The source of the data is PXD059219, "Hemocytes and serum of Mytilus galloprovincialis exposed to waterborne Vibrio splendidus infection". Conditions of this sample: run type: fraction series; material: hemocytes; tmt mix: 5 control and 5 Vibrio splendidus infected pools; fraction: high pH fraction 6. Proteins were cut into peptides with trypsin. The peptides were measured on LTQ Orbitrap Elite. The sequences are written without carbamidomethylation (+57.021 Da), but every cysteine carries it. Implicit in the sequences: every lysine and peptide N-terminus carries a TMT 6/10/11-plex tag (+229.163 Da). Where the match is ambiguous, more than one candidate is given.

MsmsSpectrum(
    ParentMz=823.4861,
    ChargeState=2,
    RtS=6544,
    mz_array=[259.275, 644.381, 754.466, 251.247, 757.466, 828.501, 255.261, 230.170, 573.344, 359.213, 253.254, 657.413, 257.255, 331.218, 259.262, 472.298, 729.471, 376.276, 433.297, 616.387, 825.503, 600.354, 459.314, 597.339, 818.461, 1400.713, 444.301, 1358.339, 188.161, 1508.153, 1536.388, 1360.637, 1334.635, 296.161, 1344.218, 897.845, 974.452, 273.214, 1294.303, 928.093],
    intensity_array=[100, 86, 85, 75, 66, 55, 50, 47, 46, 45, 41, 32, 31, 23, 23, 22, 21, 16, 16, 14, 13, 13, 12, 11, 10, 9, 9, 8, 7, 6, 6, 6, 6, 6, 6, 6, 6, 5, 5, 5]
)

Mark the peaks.
376.276: y1, 818.461: y5, 359.213: b1, 472.298: b2, 573.344: b3, 644.381: b4, 757.466: b5, 828.501: b6, 459.314: y2-CH4SO, 657.413: y4-CH4SO, 754.466: y5-CH4SO, 825.503: y6-CH4SO, 331.218: a1, 444.301: a2, 616.387: a4, 729.471: a5, 296.161: internal PPT, 230.170: whole tag

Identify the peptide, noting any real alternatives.
EITALAPPTM(+15.99)K, 98%

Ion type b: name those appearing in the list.
b1, b2, b3, b4, b5 and b6.

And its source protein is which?
Actin (MGAL_10B092169A, A0A8B6GYR0), residues 773 to 783; number of other genes with the same peptide: 2.

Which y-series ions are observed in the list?
y1 and y5.

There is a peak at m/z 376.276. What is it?
Ion: y1. m/z: 376.276. Corresponds to the last residue (K), charge 1+.